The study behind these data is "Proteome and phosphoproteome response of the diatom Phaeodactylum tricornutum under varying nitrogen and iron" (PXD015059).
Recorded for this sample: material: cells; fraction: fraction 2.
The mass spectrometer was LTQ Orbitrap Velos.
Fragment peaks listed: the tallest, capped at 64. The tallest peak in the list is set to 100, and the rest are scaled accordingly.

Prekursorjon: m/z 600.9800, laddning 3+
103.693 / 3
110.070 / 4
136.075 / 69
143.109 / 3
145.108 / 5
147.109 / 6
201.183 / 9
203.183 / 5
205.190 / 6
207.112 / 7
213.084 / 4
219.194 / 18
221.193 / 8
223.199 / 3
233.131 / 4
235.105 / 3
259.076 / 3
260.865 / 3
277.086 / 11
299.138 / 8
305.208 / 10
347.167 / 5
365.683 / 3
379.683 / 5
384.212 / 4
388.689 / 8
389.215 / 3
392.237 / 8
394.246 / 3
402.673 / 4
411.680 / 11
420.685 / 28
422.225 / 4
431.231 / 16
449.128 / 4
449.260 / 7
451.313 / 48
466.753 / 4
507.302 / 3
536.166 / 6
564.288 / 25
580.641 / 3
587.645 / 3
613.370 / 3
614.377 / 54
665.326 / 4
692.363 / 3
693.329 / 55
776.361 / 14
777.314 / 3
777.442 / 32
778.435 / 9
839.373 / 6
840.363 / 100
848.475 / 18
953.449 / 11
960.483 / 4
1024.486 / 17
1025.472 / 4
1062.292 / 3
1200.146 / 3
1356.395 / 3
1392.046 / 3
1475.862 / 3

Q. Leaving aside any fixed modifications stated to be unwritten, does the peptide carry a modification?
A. Yes, as follows: an iTRAQ 8-plex tag on the N-terminus, oxidation on M5 and an iTRAQ 8-plex tag on K10.

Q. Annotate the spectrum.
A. 451.313 [y1], 614.377 [y2], 777.442 [y3], 848.475 [y4], 392.237 [b1], 449.260 [b2], 564.288 [b3], 693.329 [b4], 840.363 [b5], 953.449 [b6], 1024.486 [b7], 776.361 [b5-CH4SO], 960.483 [b7-CH4SO], 665.326 [a4], 207.112 [int(AY-CO)], 235.105 [int(AY)], 259.076 [int(EM(+15.99)-H2O)], 277.086 [int(EM(+15.99))], 449.128 [int(GDEM(+15.99))], 136.075 [Imm-Y], 305.208 [whole tag], 778.435 [y3 isotope]

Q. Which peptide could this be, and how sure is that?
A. (+304.21)-SGDEM(+15.99)IAYYK(+304.21)
ID confidence: 99%

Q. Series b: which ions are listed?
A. b1, b2, b3, b4, b5, b6 and b7.

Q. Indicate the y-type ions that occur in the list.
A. y1, y2, y3 and y4.

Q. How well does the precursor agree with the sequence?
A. The m/z should be 600.9814 in theory, so the error is -2.4 ppm.